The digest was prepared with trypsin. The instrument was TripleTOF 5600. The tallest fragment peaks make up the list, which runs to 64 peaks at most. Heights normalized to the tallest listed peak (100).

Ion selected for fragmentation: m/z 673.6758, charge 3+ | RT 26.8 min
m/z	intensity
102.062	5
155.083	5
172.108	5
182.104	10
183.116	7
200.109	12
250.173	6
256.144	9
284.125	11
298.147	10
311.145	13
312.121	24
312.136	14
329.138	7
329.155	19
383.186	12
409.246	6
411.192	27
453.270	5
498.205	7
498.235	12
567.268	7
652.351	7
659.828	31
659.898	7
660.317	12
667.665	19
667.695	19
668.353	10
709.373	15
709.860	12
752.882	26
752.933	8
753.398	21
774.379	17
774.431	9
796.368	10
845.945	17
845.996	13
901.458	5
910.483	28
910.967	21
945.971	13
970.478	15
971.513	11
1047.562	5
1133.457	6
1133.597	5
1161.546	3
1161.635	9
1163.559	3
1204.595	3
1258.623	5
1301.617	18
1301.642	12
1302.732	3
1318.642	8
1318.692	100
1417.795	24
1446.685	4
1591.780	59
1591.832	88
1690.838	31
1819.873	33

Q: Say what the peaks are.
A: 774.38 is y7, 1318.64 is y12, 659.83 is y12^2, 709.37 is y13^2, 752.88 is y14^2, 1591.78 is y15, 796.37 is y15^2, 1819.87 is y17, 910.48 is y17^2, 945.97 is y18^2, 200.11 is b2, 329.14 is b3, 1690.84 is b16, 845.95 is b16^2, 660.32 is y6-NH3, 970.48 is y9-NH3, 567.27 is y10-NH3^2, 1204.60 is y11-NH3, 1301.64 is y12-NH3, 901.46 is y17-H2O^2, 311.15 is b3-H2O, 312.12 is b3-NH3, 411.19 is b4-NH3, 498.21 is b5-NH3, 172.11 is a2, 667.67 is precursor-H2O^3, 155.08 is int(GP)

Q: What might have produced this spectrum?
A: {"QAEVSSVPAYGRPQYGGPR": "99%"}

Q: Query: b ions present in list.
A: b2, b3 and b16.